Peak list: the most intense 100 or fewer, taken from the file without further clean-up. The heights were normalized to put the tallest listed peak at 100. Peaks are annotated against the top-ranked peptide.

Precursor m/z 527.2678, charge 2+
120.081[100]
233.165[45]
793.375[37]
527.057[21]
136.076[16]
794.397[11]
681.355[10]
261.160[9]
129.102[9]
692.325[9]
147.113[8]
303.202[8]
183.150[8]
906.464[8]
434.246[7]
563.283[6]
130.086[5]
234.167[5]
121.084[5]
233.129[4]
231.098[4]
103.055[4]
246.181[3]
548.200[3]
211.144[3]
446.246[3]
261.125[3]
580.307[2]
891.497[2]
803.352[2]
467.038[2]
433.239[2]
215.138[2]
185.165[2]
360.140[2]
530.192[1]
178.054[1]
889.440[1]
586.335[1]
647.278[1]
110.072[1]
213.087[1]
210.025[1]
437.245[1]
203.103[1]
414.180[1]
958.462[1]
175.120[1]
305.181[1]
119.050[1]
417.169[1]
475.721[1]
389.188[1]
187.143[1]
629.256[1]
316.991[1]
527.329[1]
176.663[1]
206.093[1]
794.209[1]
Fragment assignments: 147.113 y1 +K, 246.181 y2 +V, 303.202 y3 +G, 434.246 y4 +M, 563.283 y5 +E, 692.325 y6 +E, 793.375 y7 +T, 906.464 y8 +L, 261.160 b2 +FL, 129.102 y1-H2O, 130.086 y1-NH3, 889.440 y8-NH3, 233.165 a2, 187.143 int. LT-CO, 203.103 int. TE-CO, 213.087 int. TE-H2O, 215.138 int. LT, 231.098 int. TE, 360.140 int. TEE, 120.081 immonium F, 121.084 immonium F 13C, 234.167 a2 13C
Proposed peptides:
1. FLTEEMGVK - very high, 99%
Modified residues: none | Calculated mass: 1052.5212 Da | Precursor mass error: -0.2 ppm | Intensity explained: 70% | Precursor neutral mass: 1052.521 Da | Order not shown by the fragments: none

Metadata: The proteins underwent trypsin digestion. The experiment used Orbitrap Fusion as its mass spectrometer. Fragments with a clear isotope pattern were recalculated as singly charged ions.